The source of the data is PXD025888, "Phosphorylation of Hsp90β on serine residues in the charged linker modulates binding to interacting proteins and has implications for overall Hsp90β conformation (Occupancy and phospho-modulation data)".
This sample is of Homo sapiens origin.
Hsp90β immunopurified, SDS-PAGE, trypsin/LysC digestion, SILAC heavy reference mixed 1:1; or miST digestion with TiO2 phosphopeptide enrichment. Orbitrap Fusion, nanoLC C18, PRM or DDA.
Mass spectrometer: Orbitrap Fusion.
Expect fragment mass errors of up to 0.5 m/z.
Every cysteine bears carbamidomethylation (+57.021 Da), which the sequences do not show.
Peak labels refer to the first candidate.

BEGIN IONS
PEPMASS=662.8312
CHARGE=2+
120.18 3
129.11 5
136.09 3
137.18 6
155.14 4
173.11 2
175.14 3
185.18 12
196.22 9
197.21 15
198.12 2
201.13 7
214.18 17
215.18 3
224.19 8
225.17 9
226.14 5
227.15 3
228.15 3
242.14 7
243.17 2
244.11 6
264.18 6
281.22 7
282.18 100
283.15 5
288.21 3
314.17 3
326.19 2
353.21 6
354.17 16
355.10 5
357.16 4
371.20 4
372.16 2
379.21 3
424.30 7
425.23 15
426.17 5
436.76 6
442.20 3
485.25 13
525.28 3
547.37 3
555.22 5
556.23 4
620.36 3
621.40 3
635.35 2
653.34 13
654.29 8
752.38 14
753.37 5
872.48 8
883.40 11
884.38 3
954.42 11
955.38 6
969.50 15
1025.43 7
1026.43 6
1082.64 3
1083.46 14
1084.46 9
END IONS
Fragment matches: 185.18 [y1] | 282.18 [y2] | 525.28 [y4] | 653.34 [y5] | 752.38 [y6] | 883.40 [y7] | 954.42 [y8] | 1083.46 [y9] | 242.14 [b2] | 371.20 [b3] | 442.20 [b4] | 264.18 [y2-H2O] | 379.21 [y3-H2O] | 635.35 [y5-H2O] | 224.19 [b2-H2O] | 225.17 [b2-NH3] | 353.21 [b3-H2O] | 354.17 [b3-NH3] | 424.30 [b4-H2O] | 425.23 [b4-NH3] | 555.22 [b5-H2O] | 1025.43 [b9-H2O] | 214.18 [a2] | 355.10 [b3-NH3 M+1] | 426.17 [b4-NH3 M+1] | 753.37 [y6 M+1] | 884.38 [y7 M+1] | 955.38 [y8 M+1] | 1084.46 [y9 M+1]
Best match: QLEAMVQQDPR[Label:13C(6)15N(4)]
Confidence: 0.99
Not ruled out: none
Calculated monoisotopic mass: 1323.6481 Da; Share of listed intensity explained: 65%; Backbone bonds with an ion: 8 of 10; Protein: Trafficking protein particle complex subunit 12 (TRAPPC12, Q8WVT3); Taxon: Homo sapiens; Neutral mass: 1323.648 Da